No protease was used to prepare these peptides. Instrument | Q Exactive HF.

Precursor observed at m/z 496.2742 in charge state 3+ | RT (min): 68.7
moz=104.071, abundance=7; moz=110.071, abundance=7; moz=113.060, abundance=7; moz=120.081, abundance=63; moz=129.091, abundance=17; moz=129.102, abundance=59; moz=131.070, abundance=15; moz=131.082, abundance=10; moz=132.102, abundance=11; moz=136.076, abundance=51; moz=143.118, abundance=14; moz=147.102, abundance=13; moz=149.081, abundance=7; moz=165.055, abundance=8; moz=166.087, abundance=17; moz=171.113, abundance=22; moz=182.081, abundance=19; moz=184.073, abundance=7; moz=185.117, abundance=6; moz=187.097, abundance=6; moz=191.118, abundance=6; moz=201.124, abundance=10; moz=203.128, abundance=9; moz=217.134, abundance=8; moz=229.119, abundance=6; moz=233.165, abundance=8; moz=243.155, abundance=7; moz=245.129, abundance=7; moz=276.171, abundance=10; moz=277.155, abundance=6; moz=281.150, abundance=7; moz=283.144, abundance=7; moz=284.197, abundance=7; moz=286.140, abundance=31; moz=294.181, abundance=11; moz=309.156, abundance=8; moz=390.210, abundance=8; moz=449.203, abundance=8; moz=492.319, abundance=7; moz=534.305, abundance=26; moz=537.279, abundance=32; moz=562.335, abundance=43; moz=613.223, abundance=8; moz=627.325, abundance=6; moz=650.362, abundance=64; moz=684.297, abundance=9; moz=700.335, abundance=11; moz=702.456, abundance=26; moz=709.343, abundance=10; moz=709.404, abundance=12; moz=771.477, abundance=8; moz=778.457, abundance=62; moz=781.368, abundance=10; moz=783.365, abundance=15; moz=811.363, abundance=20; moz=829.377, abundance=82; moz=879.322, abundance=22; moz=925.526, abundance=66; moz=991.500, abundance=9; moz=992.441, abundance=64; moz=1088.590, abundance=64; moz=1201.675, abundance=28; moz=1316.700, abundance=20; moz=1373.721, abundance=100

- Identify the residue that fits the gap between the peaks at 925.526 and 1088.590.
  The gap is 163.064, which matches tyrosine (Y), residue mass 163.063.

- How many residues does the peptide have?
  Residue count: 13.

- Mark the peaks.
  390.210 = y4 | 537.279 = y5 | 650.362 = y6 | 778.457 = y7 | 925.526 = y8 | 1088.590 = y9 | 1201.675 = y10 | 1316.700 = y11 | 1373.721 = y12 | 171.113 = b2 | 286.140 = b3 | 187.097 = y4-17^2 | 143.118 = a2 | 201.124 = internal DI-28 | 229.119 = internal DI | 276.171 = internal FK | 277.155 = internal IY | 449.203 = internal GDIY | 120.081 = immonium F | 136.076 = immonium Y

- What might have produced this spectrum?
    LGDIYFKLFRASG [confident]

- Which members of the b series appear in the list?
  b2 and b3.